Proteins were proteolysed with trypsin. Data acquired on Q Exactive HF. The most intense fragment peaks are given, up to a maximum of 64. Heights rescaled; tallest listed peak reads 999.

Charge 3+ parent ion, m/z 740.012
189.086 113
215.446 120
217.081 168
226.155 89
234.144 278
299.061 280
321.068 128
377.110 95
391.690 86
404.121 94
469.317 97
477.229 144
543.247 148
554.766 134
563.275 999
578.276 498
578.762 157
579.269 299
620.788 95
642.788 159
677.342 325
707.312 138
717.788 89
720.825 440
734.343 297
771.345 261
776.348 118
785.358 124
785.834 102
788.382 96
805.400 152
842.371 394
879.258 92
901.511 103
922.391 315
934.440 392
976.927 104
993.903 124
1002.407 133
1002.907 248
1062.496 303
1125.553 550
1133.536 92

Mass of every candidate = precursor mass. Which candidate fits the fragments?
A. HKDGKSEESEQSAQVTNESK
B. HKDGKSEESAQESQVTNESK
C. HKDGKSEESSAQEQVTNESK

Choose C, HKDGKSEESSAQEQVTNESK. Matches (b and y ions) = 9 for A, 9 for B and 15 for C.

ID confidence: 0.99
Explained peaks: 234.144 -> y2; 391.690 -> b7²⁺; 477.229 -> y4; 543.247 -> b10²⁺; 578.276 -> y5; 578.762 -> b11²⁺; 642.788 -> b12²⁺; 677.342 -> y6; 707.312 -> b13²⁺; 771.345 -> b14²⁺; 788.382 -> y7-NH3; 805.400 -> y7; 934.440 -> y8; 976.927 -> y18²⁺; 1062.496 -> y9; 1133.536 -> y10